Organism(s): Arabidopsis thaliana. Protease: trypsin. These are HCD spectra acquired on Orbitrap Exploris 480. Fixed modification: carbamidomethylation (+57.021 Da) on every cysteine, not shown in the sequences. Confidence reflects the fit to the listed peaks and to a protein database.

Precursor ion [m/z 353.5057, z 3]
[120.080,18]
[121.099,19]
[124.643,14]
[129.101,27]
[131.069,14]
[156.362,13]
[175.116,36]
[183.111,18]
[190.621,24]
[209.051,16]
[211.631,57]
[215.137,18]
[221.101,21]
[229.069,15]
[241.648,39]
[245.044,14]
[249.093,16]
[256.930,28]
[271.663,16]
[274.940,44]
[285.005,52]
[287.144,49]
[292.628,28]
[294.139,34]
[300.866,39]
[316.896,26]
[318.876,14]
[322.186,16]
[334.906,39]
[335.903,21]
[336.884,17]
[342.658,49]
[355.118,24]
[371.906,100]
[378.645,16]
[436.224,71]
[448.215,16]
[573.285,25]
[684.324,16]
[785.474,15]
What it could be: {"ENLEHNFR": "95%"}
Mods: none
Chemical formula: C45H67N15O15
Calculated monoisotopic mass: 1057.4941 Da
Error: +1.1 ppm
Bonds covered: 4 of 7
Stretches of unproven order: E1-E4
Fragment matches: y3 (436.22), y4++ (287.14), y5-H2O++ (342.66), y1 (175.12), y4 (573.29), immonium F (120.08), y2 (322.19), y5-H2O (684.32)